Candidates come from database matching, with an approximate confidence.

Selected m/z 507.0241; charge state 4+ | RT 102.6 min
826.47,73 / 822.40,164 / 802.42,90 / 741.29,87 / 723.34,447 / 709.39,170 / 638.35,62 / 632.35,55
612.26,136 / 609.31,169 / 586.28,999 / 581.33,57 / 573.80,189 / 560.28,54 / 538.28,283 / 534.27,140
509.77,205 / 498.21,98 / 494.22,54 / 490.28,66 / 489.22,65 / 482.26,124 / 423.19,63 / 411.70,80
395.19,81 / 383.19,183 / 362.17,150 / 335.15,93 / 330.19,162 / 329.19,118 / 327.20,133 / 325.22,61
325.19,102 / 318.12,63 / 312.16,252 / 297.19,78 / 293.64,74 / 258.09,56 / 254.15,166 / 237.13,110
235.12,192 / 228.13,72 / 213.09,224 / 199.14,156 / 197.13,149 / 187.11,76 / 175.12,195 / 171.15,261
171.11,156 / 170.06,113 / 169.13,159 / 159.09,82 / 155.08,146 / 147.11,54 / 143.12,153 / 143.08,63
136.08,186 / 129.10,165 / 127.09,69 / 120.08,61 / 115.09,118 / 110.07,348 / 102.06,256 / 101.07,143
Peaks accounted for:
imm Q 101.07
imm H 110.07
int AA-28 115.09
int GP-28 127.09
int AA 143.08
int VA-28 143.12
int GP 155.08
int PV-28 169.13
int VA 171.11
a2 171.15
y1 175.12
int PV 197.13
b2 199.14
int PD 213.09
int VQ 228.13
int VH 237.13
int GPV 254.15
int PC[+57.0215] 258.09
y5(2+) 293.64
int PDV 312.16
int VQP 325.19
b3 327.20
y3 329.19
y6(2+) 362.17
int PDVA 383.19
y7(2+) 411.70
y19(4+) 482.26
y4 489.22
y9(2+) 509.77
y10(2+) 538.28
y11(2+) 573.80
y5 586.28
y12(2+) 609.31
b6 638.35
b7 709.39
y6 723.34
y7 822.40
Top candidate: VVQPDVAVAAGPVVHPC[+57.0215]PGR (confident)
Modified residues: carbamidomethylation on C17
Calculated monoisotopic mass: 2024.0626 Da
Matched intensity: 71%
Bond coverage: 15 of 19
Source protein: Alpha-2-HS-glycoprotein (AHSG, A0A8C0P2U0)
Location: 340-359
Neutral mass: 2024.067 Da
Order taken from the database: P4-V6, P12-V13, P18-G19
Apparently also in the isolation window: HPLEGLEENYC[+57.0215]R [z=3] - b2 235.12, y2 335.15, y3 498.21, b5 534.27, y4 612.26, y5 741.29

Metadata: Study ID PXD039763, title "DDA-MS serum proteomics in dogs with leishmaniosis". The biological material was derived from Canis lupus familiaris. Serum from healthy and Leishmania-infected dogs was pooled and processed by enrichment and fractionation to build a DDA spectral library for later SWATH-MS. Sample details: material: serum; extract: SCX elution 100 mM NH4HCO3. Protease: trypsin. MS used: Q Exactive.